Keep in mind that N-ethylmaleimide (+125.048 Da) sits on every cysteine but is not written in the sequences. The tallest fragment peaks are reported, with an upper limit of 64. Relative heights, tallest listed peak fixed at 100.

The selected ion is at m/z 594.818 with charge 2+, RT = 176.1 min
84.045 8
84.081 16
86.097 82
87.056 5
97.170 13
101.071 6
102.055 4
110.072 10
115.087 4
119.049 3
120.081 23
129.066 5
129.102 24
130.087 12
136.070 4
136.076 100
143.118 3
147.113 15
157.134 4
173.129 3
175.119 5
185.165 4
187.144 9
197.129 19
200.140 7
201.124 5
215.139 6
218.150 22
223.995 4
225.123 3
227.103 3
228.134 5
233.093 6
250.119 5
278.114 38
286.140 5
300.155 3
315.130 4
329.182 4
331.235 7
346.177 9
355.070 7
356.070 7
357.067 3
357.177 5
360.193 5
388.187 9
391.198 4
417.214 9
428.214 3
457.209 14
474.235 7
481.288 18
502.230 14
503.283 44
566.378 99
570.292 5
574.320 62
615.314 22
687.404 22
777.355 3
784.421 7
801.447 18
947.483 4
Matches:
  (-17.03)-QIYNLAGDIAK: secure
Modifications: cyclisation to pyroglutamate on the N-terminus | Molecular formula: C54H85N13O17 | Monoisotopic mass: 1187.6186 Da | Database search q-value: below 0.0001 | Source protein: C11.1, isoform A (c11.1, Q9W350) | Position in protein: 1113-1123 | Taxon: Drosophila melanogaster | Neutral mass: 1187.621 Da | Order not shown by the fragments: Q1-I2, G7-D8
Explained peaks:
147.113 → y1
218.150 → y2
331.235 → y3
503.283 → y5
574.320 → y6
687.404 → y7
801.447 → y8
225.123 → b2
388.187 → b3
502.230 → b4
615.314 → b5
129.102 → y1-H2O
130.087 → y1-NH3
200.140 → y2-H2O
201.124 → y2-NH3
784.421 → y8-NH3
947.483 → y9-NH3
84.045 → a1
197.129 → a2
360.193 → a3
474.235 → a4
129.066 → internal AG
228.134 → internal NL
250.119 → internal YN-CO
278.114 → internal YN
286.140 → internal GDI
300.155 → internal DIA
357.177 → internal LAGD
391.198 → internal IYN
84.081 → imm(K-NH3)
86.097 → imm(L/I)
87.056 → imm(N)
101.071 → imm(Q)
136.076 → imm(Y)

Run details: The sample derives from Drosophila melanogaster. Conditions of this sample: strain: S2R+; material: cells; genotype: control knockdown (lacZ dsRNA). Protease for the digest: trypsin. Acquisition: HCD on Q Exactive Plus.